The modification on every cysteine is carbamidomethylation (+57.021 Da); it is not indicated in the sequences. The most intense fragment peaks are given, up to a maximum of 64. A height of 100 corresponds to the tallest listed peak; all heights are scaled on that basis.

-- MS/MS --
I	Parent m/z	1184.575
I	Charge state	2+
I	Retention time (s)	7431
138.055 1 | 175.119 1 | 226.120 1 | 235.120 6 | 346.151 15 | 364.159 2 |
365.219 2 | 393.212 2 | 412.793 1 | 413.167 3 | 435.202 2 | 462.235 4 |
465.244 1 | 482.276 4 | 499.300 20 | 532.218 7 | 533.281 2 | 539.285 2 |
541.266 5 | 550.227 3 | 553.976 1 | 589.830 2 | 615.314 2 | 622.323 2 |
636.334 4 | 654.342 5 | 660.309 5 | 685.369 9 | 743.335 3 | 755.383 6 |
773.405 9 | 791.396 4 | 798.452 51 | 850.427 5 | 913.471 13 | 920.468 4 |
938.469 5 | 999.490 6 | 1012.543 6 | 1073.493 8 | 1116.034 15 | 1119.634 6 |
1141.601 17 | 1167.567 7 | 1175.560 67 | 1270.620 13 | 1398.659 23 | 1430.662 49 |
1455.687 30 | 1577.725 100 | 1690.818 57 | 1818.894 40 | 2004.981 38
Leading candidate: HPEADKLFCEEVDIGEPQVR (prob. 90%)
Modified residues: only the fixed ones
Cleavages seen: 16 of 19
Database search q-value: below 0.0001
Observed mass: 2367.135 Da
Stretches of unproven order: G15-E16, P17-V19
Identified fragments:
- 175.119: y1
- 499.300: y4
- 685.369: y6
- 798.452: y7
- 913.471: y8
- 1012.543: y9
- 1141.601: y10
- 1270.620: y11
- 1430.662: y12
- 1577.725: y13
- 1690.818: y14
- 1818.894: y15
- 2004.981: y17
- 1116.034: y19 2+
- 235.120: b2
- 364.159: b3
- 435.202: b4
- 550.227: b5
- 791.396: b7
- 938.469: b8
- 482.276: y4-NH3
- 346.151: b3-H2O
- 532.218: b5-H2O
- 660.309: b6-H2O
- 773.405: b7-H2O
- 920.468: b8-H2O
- 1175.560: prec-H2O 2+
- 226.120: int. PQ
- 413.167: int. PEAD
- 541.266: int. PEADK
- 654.342: int. PEADKL

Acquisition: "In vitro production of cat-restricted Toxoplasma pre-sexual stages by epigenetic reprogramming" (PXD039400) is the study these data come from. Species in the dataset: Homo sapiens and Toxoplasma gondii RH. Conditions of this sample: strain: RH AP2XII-1 mAID / AP2XI-2 mAID; material: infected human foreskin fibroblast cells; genotype: AP2XII-1 and AP2XI-2 conditional double knockdown (auxin-inducible degron); treatment: indole-3-acetic acid (AP2 depletion); time: 48 h; medium: DMEM with 10% fetal bovine serum. Peptides were produced with trypsin as the protease. MS/MS acquired on Q Exactive HF.